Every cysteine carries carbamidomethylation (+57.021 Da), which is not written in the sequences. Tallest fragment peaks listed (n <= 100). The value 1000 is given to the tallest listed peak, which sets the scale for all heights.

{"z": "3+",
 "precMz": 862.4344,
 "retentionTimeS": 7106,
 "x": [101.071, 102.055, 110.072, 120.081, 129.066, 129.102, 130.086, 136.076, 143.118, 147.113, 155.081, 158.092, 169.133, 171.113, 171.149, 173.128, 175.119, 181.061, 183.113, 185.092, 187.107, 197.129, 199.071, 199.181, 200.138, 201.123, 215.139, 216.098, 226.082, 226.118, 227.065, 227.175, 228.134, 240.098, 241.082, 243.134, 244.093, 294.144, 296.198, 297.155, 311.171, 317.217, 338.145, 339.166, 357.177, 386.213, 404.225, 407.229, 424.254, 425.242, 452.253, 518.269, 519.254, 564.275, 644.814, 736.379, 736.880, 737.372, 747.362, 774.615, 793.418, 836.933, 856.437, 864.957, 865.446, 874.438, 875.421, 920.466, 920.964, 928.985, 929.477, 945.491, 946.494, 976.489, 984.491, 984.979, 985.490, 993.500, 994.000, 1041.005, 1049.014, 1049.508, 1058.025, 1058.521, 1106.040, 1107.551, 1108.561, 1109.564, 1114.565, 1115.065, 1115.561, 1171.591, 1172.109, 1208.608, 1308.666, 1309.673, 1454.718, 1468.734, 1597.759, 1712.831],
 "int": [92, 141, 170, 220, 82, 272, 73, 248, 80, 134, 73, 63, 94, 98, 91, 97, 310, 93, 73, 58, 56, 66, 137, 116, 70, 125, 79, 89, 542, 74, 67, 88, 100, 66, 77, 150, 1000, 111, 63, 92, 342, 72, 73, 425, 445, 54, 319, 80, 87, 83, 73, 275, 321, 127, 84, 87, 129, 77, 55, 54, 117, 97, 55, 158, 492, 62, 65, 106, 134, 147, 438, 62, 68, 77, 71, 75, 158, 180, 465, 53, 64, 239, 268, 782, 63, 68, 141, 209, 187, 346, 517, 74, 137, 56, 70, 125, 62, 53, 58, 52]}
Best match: ENLLEEQGSIALRQEQIDN(+0.98)QTR
Chance of being right: 95%
Alternatives: none found
Modified residues: deamidation on N19; Molecular formula: C106H177N33O42; Explained intensity: 59%; Bond coverage: 15 of 21; Order not fixed by the main ion series: E1-N2, A11-L12, R13-E15, I17-D18, Q20-T21
Marked peaks:
101.071 → immonium Q
102.055 → a1
158.092 → y1-NH3
173.128 → internal SI-CO
175.119 → y1
183.113 → internal SI-H2O
199.181 → internal LL-CO
200.138 → internal NL-CO
201.123 → internal SI
215.139 → internal LE-CO
216.098 → a2
226.082 → b2-H2O
227.065 → b2-NH3
227.175 → internal LL
228.134 → internal NL
243.134 → internal LE
244.093 → b2
339.166 → b3-H2O
357.177 → b3
386.213 → y3-H2O
404.225 → y3
452.253 → b4-H2O
519.254 → y4
644.814 → y10++
736.880 → y12++
747.362 → y6
793.418 → y13++
836.933 → y14++
856.437 → p-H2O+++
865.446 → y15++
875.421 → y7
920.466 → y16-H2O++
920.964 → y16-NH3++
929.477 → y16++
985.490 → y17-NH3++
994.000 → y17++
1049.508 → y18-H2O++
1058.521 → y18++
1115.065 → y19++
1115.561 → y19++ isotope
1171.591 → y20++

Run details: Sample from Homo sapiens. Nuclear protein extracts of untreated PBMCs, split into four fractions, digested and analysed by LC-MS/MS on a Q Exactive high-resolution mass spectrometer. Sample conditions: material: peripheral blood mononuclear cells; treatment: untreated control; extract: nuclear proteins; method: Q Exactive LC-MS/MS. Proteolytic enzyme: trypsin. Fragmentation by HCD.